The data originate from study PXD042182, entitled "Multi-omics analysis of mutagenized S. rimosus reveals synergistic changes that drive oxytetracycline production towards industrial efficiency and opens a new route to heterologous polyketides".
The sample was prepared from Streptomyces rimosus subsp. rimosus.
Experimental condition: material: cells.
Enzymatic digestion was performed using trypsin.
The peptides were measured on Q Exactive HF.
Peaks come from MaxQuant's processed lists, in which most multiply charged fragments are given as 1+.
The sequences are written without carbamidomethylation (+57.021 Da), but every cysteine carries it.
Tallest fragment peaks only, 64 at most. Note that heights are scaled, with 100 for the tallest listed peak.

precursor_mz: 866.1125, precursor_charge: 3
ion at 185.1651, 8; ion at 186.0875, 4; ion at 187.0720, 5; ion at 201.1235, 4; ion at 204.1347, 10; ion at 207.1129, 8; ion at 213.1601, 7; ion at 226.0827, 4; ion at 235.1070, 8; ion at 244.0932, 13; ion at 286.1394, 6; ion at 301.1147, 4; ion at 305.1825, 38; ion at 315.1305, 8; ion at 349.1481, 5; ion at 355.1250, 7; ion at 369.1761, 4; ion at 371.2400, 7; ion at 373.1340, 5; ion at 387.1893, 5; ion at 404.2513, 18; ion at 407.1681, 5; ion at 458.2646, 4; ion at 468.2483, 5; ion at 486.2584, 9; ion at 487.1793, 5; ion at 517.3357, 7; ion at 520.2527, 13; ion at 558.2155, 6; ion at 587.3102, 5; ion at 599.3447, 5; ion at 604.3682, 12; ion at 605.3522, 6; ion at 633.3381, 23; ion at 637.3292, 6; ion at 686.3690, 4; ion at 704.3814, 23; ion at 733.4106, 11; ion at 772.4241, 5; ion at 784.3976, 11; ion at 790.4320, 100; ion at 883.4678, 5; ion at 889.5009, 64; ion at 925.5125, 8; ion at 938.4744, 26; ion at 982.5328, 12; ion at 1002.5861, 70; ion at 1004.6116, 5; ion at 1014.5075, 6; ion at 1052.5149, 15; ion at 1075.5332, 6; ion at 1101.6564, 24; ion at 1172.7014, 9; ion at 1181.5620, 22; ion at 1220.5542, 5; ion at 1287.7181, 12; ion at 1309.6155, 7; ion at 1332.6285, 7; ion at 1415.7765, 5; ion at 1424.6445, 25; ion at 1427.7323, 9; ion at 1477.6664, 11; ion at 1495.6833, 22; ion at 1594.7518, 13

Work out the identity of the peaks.
204.1347 is y2 +GK; 305.1825 is y3 +T; 404.2513 is y4 +V; 517.3357 is y5 +L; 604.3682 is y6 +S; 733.4106 is y7 +E; 790.4320 is y8 +G; 889.5009 is y9 +V; 1002.5861 is y10 +L; 1101.6564 is y11 +V; 1172.7014 is y12 +A; 1287.7181 is y13 +D; 1415.7765 is y15 +GA; 407.1681 is b4; 520.2527 is b5 +L; 633.3381 is b6 +I; 938.4744 is b9 +AYA; 1052.5149 is b10 +N; 1181.5620 is b11 +E; 1309.6155 is b13 +GA; 1424.6445 is b14 +D; 1495.6833 is b15 +A; 1594.7518 is b16 +V; 772.4241 is y8-H2O; 686.3690 is b7-H2O; 1477.6664 is b15-H2O; 185.1651 is internal-VL-CO; 186.0875 is internal-AN; 187.0720 is internal-EG; 201.1235 is internal-SL; 207.1129 is internal-AY-CO; 213.1601 is internal-VL; 226.0827 is internal-NE-H2O; 235.1070 is internal-AY; 244.0932 is internal-NE; 286.1394 is internal-DAV; 301.1147 is internal-NEG; 315.1305 is internal-ANE; 373.1340 is internal-EGAD; 387.1893 is internal-GESL

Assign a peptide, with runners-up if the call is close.
GPHDLIAYANEGADAVLVGESLVTGK - 99%